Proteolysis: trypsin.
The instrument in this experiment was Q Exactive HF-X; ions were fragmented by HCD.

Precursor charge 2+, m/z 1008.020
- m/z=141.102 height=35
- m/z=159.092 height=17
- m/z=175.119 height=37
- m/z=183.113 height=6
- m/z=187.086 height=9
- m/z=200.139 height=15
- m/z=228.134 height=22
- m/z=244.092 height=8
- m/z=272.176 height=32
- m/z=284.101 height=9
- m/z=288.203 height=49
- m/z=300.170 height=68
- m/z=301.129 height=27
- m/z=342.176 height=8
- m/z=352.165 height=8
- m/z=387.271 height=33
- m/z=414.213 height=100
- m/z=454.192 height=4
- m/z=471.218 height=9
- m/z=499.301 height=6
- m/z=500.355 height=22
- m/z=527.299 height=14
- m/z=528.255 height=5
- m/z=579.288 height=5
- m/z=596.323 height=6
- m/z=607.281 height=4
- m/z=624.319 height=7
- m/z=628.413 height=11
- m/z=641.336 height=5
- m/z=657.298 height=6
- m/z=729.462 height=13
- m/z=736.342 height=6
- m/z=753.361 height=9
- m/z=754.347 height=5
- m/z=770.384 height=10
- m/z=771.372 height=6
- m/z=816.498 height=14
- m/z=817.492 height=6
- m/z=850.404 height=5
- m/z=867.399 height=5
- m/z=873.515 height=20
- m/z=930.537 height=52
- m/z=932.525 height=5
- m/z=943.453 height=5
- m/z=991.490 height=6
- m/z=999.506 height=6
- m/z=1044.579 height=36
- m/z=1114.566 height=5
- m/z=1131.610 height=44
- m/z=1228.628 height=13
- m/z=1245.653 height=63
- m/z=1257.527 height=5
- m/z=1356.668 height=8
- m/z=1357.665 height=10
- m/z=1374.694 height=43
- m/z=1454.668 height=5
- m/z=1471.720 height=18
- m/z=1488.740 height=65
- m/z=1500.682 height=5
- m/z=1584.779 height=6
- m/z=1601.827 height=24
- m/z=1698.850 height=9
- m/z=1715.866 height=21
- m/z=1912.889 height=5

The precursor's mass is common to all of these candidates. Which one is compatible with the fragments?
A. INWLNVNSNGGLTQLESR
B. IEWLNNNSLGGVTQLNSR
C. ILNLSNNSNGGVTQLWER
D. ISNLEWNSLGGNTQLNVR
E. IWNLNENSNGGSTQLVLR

It is E, IWNLNENSNGGSTQLVLR.

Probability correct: 99%
Annotated peaks: 159.092 imm W, 175.119 y1+, 200.139 internal NL-CO, 228.134 internal NL, 244.092 internal NE, 272.176 a2+, 288.203 y2+, 300.170 b2+, 301.129 internal WN, 342.176 internal NLN, 387.271 y3+, 414.213 b3+, 471.218 internal NLNE, 499.301 a4+, 500.355 y4+, 527.299 b4+, 528.255 internal WNLN, 624.319 b5-NH3+, 628.413 y5+, 641.336 b5+, 729.462 y6+, 753.361 b6-NH3+, 770.384 b6+, 816.498 y7+, 867.399 b7-NH3+, 873.515 y8+, 930.537 y9+, 999.506 prec-NH3++, 1044.579 y10+, 1131.610 y11+, 1228.628 y12-NH3+, 1245.653 y12+, 1357.665 y13-NH3+, 1374.694 y13+, 1471.720 y14-NH3+, 1488.740 y14+, 1601.827 y15+, 1698.850 y16-NH3+, 1715.866 y16+